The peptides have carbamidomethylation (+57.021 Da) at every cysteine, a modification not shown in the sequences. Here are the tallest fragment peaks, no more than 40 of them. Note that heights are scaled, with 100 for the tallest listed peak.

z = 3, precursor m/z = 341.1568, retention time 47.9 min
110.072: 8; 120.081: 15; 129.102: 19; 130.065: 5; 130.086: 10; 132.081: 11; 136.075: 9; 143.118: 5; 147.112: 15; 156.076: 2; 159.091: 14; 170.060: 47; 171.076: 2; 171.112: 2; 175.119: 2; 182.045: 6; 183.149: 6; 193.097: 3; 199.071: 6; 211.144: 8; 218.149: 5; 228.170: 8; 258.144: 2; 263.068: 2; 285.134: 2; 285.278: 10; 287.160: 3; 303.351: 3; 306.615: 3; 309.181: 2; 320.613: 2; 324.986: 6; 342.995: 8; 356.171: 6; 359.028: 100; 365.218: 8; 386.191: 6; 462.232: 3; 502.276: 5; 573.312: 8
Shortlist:
#1 WDM[Oxidation]AHFAK, probability 99%
Modifications: oxidation on M3
Calculated mass: 1020.4487 Da
Error: -0.2 ppm
Explained intensity: 30%
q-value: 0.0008
Source protein: GMP synthase [glutamine-hydrolyzing] (guaA, B9L9S5)
Location: 195-202
Order not fixed by the main ion series: W1-M3
Peak identities:
- 110.072: H immonium
- 120.081: F immonium
- 129.102: y1-H2O+
- 130.086: y1-NH3+
- 147.112: y1+
- 159.091: W immonium
- 218.149: y2+
- 287.160: y5++
- 356.171: int. AHF
- 365.218: y3+
- 502.276: y4+
- 573.312: y5+

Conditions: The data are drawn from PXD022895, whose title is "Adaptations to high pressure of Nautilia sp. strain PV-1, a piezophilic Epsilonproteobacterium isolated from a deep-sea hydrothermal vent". Organism: Nautilia sp. PV-1. Conditions of this sample: strain: PV-1; material: cells; genome: NZ_CP026530. The peptides result from digestion with trypsin. Mass spectrometer used: Q Exactive HF.